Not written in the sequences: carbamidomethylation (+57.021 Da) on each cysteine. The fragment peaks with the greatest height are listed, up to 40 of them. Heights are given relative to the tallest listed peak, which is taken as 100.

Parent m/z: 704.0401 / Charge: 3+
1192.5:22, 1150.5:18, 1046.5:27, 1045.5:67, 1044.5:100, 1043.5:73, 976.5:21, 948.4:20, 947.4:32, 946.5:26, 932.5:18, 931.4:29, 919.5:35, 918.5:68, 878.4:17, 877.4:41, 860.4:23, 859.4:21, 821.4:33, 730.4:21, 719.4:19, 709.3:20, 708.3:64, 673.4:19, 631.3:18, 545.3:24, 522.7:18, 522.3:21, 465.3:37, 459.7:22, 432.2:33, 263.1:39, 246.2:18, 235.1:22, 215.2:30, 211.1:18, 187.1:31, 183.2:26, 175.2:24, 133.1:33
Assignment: TIIHPEEGVSEPLYLGEVK (confident, 99%)
Precursor mass error: -0.4 ppm
Intensity explained: 45%
Cleavages seen: 10 of 18
Neutral mass: 2109.098 Da
Order not shown by the fragments: T1-I2, I3-H4, P5-G8, S10-E11, G16-E17, V18-K19
Assignments: y2 246.2; y4 432.2; y5 545.3; y6 708.3; y7 821.4; y8 918.5; y8 2+ 459.7; b2 215.2; b4 465.3; b8 877.4; b9 976.5; b11 1192.5; b6-H2O 673.4; a2 187.1; b8-H2O or b16-H2O 2+ 859.4; y6 M+1 709.3; b8 M+1 878.4; y8 M+1 919.5

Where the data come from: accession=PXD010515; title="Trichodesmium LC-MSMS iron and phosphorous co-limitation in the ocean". organism=Trichodesmium erythraeum IMS101. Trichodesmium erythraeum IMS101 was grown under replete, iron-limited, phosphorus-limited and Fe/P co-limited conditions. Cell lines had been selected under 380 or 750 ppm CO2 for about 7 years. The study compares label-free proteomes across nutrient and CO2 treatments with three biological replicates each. Sample details: strain: IMS101. The digest was prepared with trypsin. For these measurements the instrument was Orbitrap Fusion. Fragment tolerance: 0.5 m/z.